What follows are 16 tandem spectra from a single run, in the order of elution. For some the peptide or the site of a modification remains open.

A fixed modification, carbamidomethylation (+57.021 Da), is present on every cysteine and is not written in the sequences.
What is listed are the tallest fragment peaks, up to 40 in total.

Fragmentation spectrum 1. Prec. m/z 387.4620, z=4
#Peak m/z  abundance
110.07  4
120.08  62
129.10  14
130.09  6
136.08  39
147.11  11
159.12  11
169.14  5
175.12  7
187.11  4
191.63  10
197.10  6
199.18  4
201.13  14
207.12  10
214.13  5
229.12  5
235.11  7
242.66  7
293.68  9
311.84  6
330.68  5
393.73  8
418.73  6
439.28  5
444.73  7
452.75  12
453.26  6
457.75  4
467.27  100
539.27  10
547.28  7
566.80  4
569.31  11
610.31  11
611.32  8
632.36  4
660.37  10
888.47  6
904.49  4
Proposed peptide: VESVDLPHCHLIK
Confidence: 0.75
Fragment matches: immonium H 110.07, y1-H2O 129.10, y1-NH3 130.09, y1 147.11, a2 201.13, b2 229.12, y7(2+) 452.75, y9(2+) 566.80, y7 904.49

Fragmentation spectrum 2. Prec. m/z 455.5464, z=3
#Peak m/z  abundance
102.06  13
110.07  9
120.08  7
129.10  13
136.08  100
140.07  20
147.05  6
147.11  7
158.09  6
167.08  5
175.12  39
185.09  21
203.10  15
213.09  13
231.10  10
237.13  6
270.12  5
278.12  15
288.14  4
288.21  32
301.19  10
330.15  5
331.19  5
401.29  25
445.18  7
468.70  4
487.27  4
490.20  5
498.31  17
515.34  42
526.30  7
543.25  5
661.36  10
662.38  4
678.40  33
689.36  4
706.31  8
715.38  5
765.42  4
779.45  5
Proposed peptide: EWITEYACHR
Confidence: 0.60
Fragment matches: a1 102.06, immonium H 110.07, immonium Y 136.08, y1 175.12, a2 288.14, y7(2+) 468.70, y4 543.25, y5 706.31

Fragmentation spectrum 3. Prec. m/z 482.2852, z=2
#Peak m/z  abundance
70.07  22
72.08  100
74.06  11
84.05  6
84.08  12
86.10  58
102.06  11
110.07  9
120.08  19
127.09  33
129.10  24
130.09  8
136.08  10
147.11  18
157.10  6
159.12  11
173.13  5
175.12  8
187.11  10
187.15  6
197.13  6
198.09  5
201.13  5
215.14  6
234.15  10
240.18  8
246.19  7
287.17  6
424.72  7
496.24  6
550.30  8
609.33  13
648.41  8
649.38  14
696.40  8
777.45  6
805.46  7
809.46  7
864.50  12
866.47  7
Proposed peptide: VSEGVFVVK
Confidence: 0.99
Fragment matches: immonium V 72.08, immonium E-H2O 84.05, immonium K-NH3 84.08, immonium E 102.06, immonium F 120.08, y1-H2O 129.10, y1-NH3 130.09, y1 147.11, a2 159.12, b2 187.11, y2 246.19, y6 648.41, y7 777.45, y8 864.50

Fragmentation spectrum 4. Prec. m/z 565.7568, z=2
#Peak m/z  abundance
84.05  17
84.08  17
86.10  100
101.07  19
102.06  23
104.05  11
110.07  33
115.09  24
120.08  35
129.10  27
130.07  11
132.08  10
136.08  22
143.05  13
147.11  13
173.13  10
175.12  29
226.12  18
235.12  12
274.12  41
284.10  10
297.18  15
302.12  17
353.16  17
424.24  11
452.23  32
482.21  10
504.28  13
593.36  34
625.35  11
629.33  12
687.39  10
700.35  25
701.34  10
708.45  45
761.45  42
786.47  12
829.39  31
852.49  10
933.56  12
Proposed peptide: DWESYQFR
Confidence: 0.35
Fragment matches: immonium E-H2O 84.05, immonium Q 101.07, immonium E 102.06, immonium F 120.08, immonium Y 136.08, y1 175.12, a2 274.12, b2-H2O 284.10, b2 302.12, y5 700.35, y6 829.39

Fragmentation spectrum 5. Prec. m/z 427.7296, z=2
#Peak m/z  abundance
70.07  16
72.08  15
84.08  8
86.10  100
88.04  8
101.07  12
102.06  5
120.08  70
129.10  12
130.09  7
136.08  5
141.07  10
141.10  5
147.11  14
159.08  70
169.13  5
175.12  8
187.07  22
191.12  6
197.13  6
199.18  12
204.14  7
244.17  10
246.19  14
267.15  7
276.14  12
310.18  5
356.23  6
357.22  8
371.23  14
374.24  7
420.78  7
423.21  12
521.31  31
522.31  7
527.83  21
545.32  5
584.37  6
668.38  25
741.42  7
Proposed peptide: DAFFQVK
Confidence: 0.99
Fragment matches: immonium V 72.08, immonium K-NH3 84.08, a1 88.04, immonium Q 101.07, immonium F 120.08, y1-H2O 129.10, y1-NH3 130.09, y1 147.11, a2 159.08, b2 187.07, y2 246.19, FQ internal 276.14, y3-H2O 356.23, y3-NH3 357.22, y3 374.24, FFQ internal 423.21, y4 521.31, y5 668.38

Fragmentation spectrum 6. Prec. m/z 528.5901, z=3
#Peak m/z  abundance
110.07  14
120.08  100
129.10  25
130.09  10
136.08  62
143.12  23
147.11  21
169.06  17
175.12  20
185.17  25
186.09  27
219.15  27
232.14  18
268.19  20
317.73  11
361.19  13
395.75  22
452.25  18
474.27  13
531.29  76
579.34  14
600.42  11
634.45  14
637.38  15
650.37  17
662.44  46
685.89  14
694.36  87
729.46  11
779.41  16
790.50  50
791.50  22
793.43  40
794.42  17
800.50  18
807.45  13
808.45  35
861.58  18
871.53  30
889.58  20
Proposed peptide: EGFNDELEAFKER
Confidence: 0.75
Fragment matches: immonium F 120.08, b2-H2O 169.06, y1 175.12, y4 579.34, y5 650.37, y6 779.41

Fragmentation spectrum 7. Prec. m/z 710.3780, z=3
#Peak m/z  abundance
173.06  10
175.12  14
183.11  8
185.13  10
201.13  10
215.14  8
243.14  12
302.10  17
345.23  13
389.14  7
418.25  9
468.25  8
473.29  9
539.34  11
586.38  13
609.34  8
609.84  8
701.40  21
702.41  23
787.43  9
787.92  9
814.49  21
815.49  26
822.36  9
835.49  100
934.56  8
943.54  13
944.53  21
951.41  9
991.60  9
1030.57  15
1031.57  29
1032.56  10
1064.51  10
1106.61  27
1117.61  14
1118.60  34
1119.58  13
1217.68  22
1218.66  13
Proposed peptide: no confident match

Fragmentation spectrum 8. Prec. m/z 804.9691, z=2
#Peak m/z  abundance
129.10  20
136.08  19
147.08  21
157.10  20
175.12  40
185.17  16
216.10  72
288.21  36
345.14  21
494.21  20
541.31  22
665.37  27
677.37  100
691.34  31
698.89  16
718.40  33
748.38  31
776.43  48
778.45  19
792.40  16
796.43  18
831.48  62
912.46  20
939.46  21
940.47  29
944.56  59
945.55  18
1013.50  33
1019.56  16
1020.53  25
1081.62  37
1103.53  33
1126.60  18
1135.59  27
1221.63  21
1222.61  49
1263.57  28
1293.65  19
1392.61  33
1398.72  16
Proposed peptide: VLSDLHLLTQSQVR
Confidence: 0.90
Fragment matches: y1 175.12, a2 185.17, y9(2+) 541.31, b6 665.37, y12(2+) 698.89, y6 718.40, b7 778.45, y7 831.48, y8 944.56, y9 1081.62

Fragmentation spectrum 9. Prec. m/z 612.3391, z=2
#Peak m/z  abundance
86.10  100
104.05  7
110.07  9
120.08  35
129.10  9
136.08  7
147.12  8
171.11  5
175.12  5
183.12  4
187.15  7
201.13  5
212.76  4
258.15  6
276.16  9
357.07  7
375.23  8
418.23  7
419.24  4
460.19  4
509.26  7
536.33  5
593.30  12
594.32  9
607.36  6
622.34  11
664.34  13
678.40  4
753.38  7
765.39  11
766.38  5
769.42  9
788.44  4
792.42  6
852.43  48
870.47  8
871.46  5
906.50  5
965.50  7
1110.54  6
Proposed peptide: IGFNNAAFITR
Confidence: 0.95
Fragment matches: immonium L/I 86.10, immonium F 120.08, b2 171.11, y1 175.12, y2 276.16, y4 536.33, y5 607.36, y6 678.40, y7 792.42, y8 906.50

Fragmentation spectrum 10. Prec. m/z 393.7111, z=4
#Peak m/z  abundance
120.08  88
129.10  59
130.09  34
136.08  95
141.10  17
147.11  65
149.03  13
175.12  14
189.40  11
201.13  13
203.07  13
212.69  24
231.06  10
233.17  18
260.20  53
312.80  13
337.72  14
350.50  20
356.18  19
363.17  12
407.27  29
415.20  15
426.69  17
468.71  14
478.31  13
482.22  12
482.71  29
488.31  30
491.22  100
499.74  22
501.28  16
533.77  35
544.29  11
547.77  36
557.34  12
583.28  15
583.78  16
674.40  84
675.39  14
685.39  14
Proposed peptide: KVESLQEEIAFLK, carrying a calcium ion in place of two protons (+37.947 Da) at an undetermined site
Confidence: 0.90
Fragment matches: immonium F 120.08, y1-H2O 129.10, y1-NH3 130.09, y1 147.11, SL internal 201.13, y2 260.20, y3 407.27, b7(2+) 426.69, y4 478.31, b8-H2O(2+) 482.22, b8-NH3(2+) 482.71, b8(2+) 491.22, y8-NH3(2+) 499.74, b9(2+) 547.77, b5 557.34, b10(2+) 583.28, b6 685.39

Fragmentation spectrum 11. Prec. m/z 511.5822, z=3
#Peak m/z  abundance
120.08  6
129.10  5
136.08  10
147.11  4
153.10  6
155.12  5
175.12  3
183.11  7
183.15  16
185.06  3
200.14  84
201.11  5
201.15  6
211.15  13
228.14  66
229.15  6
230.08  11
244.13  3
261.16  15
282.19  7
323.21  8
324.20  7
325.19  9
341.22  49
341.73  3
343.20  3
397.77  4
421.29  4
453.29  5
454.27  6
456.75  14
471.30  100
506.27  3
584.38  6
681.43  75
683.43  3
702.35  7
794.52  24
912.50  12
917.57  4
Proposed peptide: DNYPMPIGHFWR
Confidence: 0.40
Fragment matches: immonium F 120.08, immonium Y 136.08, y1 175.12, b2 230.08, y7(2+) 456.75, y5 702.35, y7 912.50

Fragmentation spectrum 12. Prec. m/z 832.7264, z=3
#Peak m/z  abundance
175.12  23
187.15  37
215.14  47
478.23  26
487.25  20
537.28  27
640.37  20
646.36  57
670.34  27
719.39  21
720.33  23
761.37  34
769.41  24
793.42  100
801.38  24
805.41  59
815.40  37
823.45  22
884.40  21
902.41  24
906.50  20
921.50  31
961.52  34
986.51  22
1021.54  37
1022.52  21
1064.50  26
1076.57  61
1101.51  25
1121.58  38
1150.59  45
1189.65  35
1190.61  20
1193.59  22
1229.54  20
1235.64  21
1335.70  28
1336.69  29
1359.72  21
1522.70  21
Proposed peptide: EKEEEEEAGESVEDIFSEVVGR
Confidence: 0.90
Fragment matches: y1 175.12, y6 646.36, y7 793.42, y8 906.50, y9 1021.54, y10 1150.59, y12 1336.69

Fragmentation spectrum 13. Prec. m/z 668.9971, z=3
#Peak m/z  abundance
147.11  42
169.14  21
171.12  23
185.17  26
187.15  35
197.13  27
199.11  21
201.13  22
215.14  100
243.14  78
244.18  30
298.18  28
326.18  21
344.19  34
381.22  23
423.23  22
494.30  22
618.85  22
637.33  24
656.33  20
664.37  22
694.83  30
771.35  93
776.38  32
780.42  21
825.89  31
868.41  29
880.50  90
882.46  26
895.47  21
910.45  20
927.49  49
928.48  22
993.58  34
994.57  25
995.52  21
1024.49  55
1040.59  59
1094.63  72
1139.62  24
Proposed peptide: DTRPWDPLNDMIQFEK
Confidence: 0.90
Fragment matches: y1 147.11, y3 423.23, b5 656.33, y5 664.37, b6 771.35, b7 868.41, y7 910.45, y8 1024.49

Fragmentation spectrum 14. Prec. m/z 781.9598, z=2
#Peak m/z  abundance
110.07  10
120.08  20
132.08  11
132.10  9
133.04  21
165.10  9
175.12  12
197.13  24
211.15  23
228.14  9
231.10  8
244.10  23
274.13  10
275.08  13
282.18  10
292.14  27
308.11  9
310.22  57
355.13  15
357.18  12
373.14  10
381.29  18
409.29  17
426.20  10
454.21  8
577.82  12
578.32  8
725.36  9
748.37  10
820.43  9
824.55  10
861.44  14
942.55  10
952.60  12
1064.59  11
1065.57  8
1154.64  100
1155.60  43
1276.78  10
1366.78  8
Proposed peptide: VPLVPDLQDVAQLR
Confidence: 0.80
Fragment matches: y1 175.12, b2 197.13, b3 310.22, DLQ internal 357.18, a4 381.29, b4 409.29, y10(2+) 577.82, y8 942.55, y10 1154.64, y12 1366.78

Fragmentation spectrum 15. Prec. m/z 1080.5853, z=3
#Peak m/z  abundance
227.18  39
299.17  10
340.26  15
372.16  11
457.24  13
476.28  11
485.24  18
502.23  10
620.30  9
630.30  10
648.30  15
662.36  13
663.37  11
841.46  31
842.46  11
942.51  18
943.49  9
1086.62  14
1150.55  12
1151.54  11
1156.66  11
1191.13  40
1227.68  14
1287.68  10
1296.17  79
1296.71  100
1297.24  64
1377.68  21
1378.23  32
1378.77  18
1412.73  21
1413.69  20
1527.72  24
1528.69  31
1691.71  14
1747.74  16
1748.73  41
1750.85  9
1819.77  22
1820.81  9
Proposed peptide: GEQGLYPLPLLNSTLDDGKATLTPSNTPLGR via the M+1 peak
Confidence: 0.45
Fragment matches: b4 372.16, a5 457.24, b5 485.24, b6-H2O 630.30, b6 648.30, y8 841.46, y9 942.51, y11 1156.66, y12 1227.68

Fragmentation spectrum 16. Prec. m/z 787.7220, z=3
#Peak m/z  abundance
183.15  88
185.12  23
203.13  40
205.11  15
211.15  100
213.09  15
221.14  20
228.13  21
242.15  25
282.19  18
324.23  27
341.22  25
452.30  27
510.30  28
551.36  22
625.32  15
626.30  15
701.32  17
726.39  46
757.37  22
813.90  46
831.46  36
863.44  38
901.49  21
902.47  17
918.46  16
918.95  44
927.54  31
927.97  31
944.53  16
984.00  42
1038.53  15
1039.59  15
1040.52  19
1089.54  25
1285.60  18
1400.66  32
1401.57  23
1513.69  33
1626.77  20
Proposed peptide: DPAPFYLFDEIDQALDAQHR
Confidence: 0.45
Fragment matches: b2 213.09, y5 626.30

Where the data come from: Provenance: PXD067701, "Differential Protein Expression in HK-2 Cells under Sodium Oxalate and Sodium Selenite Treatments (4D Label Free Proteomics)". The sample was prepared from Homo sapiens. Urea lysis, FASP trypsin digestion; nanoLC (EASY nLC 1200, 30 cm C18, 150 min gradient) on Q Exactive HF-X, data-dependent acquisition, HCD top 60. Experimental condition: strain: HK-2; material: cells. Digestion enzyme: trypsin. Fragmentation used: HCD.